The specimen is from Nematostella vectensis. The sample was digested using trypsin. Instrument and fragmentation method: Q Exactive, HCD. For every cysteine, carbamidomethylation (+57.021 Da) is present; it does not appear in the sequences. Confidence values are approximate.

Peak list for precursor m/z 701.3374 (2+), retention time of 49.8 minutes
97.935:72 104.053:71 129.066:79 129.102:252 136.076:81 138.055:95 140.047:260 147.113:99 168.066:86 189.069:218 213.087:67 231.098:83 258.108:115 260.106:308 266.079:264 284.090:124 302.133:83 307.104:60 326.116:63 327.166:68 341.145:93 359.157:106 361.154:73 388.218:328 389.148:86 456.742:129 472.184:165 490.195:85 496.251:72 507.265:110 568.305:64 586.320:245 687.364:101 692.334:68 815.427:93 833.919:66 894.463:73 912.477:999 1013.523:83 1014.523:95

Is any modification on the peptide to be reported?
Modifications to report: none.

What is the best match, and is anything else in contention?
MGAETPGATPTPGSK
Conf.: confident, 99%
Runners-up: none

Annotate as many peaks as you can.
104.053 → Imm-M
129.066 → internal-GA
129.102 → y1-H2O+
147.113 → y1+
189.069 → b2+
213.087 → internal-ET-H2O
231.098 → internal-ET
258.108 → internal-GAE
260.106 → b3+
302.133 → internal-AET
327.166 → internal-TPGA
359.157 → internal-GAET
361.154 → a4+
388.218 → y4+
389.148 → b4+
456.742 → y10++
472.184 → b5-H2O+
490.195 → b5+
507.265 → y11++
568.305 → y6-H2O+
586.320 → y6+
687.364 → y7+
692.334 → precursor-H2O++
815.427 → y9+
894.463 → y10-H2O+
912.477 → y10+
1013.523 → y11+
1014.523 → y11+ M+1

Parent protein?
Splicing factor 3B subunit 1 (NEMVEDRAFT_v1g241911, A7S041), residues 339 to 353; it is shared, with other genes numbering 1.

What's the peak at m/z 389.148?
At m/z 389.148 the ion is b4+, which denotes the first 4 residues (MGAE), charge 1+.

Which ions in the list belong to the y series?
y1, y4, y6, y7, y9, y10 and y11.

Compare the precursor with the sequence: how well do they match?
Theoretical m/z 701.3376; mass error -0.2 ppm.